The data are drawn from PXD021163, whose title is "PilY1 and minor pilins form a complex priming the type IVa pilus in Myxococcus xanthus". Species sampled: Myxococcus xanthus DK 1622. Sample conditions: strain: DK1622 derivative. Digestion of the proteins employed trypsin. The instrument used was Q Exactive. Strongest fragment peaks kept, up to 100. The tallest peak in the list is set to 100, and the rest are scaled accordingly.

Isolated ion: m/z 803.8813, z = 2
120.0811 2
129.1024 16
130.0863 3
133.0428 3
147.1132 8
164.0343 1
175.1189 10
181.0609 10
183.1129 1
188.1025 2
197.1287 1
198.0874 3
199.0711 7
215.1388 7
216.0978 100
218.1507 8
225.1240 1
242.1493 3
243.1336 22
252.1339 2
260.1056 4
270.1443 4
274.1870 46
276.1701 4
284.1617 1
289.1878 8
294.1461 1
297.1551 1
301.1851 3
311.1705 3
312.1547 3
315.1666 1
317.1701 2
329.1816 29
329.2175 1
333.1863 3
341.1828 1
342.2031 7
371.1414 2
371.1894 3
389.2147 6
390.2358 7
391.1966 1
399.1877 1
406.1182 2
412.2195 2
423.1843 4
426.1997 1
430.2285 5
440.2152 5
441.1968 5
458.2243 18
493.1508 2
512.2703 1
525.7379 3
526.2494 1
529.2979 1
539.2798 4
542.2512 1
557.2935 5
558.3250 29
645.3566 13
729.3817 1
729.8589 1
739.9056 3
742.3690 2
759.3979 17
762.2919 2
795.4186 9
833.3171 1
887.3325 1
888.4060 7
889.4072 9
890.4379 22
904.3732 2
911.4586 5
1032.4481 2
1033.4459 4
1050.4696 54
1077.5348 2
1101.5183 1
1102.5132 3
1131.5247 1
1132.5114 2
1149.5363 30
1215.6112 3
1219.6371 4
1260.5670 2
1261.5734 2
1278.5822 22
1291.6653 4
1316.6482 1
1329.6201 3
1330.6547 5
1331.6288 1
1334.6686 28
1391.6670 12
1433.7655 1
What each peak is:
- y1 +K, 147.11
- y2 +A, 218.15
- y3 +A, 289.19
- y4 +T, 390.24
- y6 +PA, 558.33
- y7 +S, 645.36
- y8 +N, 759.40
- y9 +M, 890.44
- y10 +C(+57.02), 1050.47
- y10(2+), 525.74
- y11 +V, 1149.54
- y12 +E, 1278.58
- y13 +L, 1391.67
- b2 +SQ, 216.10
- b3 +L, 329.18
- b4 +E, 458.22
- b5 +V, 557.29
- y1-H2O, 129.10
- y1-NH3, 130.09
- y8-NH3, 742.37
- y10-NH3, 1033.45
- y11-H2O, 1131.52
- y11-NH3, 1132.51
- y12-H2O, 1260.57
- b2-H2O, 198.09
- b2-NH3, 199.07
- b3-H2O, 311.17
- b3-NH3, 312.15
- b4-H2O, 440.22
- b4-NH3, 441.20
- b5-H2O, 539.28
- a2, 188.10
- a3, 301.19
- a4, 430.23
- a5, 529.30
- int(QL), 242.15
- int(PAT-H2O), 252.13
- int(VC(+57.02)), 260.11
- int(PAT), 270.14
- int(ATAA), 315.17
- int(PATA), 341.18
- int(LEV), 342.20
- int(QLE), 371.19
- int(C(+57.02)MN), 406.12
- int(PATAA), 412.22
- int(C(+57.02)MNS), 493.15
- Imm-C(cam), 133.04
- y12-H2O 13C, 1261.57
Best match: SQLEVC(+57.02)MNSPATAAK, probability 99%
Theoretical neutral mass: 1605.7491 Da
Share of listed intensity explained: 68%
Order not shown by the fragments: S1-Q2, P10-A11
Likely co-fragmented peptide: ELGGALRPVGPGDDVR, 2+, precursor 804.43. Ions: y1 175.12, b2 243.13, y2 274.19, y3 389.21, y9 911.46, b13 1219.64, b14 1334.67